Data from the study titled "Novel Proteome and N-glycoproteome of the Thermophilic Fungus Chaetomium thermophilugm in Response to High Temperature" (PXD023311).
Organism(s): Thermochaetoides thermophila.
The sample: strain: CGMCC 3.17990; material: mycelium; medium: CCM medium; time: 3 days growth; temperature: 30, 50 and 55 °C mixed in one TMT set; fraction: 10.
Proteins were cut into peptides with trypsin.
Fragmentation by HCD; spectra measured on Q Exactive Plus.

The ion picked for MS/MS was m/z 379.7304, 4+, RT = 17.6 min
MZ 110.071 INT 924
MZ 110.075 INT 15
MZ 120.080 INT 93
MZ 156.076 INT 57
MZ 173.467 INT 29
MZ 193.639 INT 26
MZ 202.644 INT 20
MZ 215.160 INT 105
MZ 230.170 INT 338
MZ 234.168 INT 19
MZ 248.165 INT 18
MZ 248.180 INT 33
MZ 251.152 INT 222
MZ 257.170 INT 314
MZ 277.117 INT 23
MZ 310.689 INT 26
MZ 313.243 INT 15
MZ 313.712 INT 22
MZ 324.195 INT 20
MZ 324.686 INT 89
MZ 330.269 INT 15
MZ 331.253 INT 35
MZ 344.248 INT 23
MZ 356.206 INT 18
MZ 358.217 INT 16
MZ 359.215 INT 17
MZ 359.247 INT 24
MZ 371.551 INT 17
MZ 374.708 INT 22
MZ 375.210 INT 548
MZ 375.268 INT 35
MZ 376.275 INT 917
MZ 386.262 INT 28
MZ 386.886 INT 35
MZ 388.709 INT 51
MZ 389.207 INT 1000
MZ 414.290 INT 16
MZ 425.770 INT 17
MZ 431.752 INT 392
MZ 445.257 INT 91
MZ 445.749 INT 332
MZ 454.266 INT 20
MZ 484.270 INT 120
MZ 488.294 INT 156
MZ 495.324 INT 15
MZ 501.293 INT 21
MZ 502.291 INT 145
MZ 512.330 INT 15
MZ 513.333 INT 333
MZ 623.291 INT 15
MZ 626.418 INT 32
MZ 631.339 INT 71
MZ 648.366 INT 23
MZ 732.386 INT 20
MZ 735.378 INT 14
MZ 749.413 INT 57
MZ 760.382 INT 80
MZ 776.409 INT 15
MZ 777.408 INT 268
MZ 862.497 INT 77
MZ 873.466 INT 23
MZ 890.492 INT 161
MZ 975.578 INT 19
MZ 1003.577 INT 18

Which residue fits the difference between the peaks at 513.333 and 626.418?
The interval measures 113.085 and matches leucine or isoleucine (L/I), residue mass 113.084.

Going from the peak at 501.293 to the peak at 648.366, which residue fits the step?
Gap of 147.073 observed, consistent with residue mass 147.068 for phenylalanine (F).

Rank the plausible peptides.
(tmt)-RDFELLHK(tmt) (0.99)

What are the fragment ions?
376.275 y1, 513.333 y2, 257.170 y2²⁺, 626.418 y3, 313.712 y3²⁺, 193.639 b1²⁺, 501.293 b2, 251.152 b2²⁺, 648.366 b3, 324.686 b3²⁺, 777.408 b4, 389.207 b4²⁺, 890.492 b5, 445.749 b5²⁺, 1003.577 b6, 502.291 b6²⁺, 359.247 y1-NH3, 495.324 y2-H2O, 425.770 y5-H2O²⁺, 484.270 b2-NH3, 631.339 b3-NH3, 760.382 b4-NH3, 873.466 b5-NH3, 749.413 a4, 862.497 a5, 975.578 a6, 277.117 int FE, 110.071 imm H, 120.080 imm F, 230.170 whole tag

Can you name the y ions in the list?
y1, y2 and y3.

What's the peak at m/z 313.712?
Peak at m/z 313.712, assigned y3²⁺: the last 3 residues (LHK), charge 2+.

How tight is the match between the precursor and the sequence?
That is an error of -3.3 ppm, since the calculated m/z is 379.7316.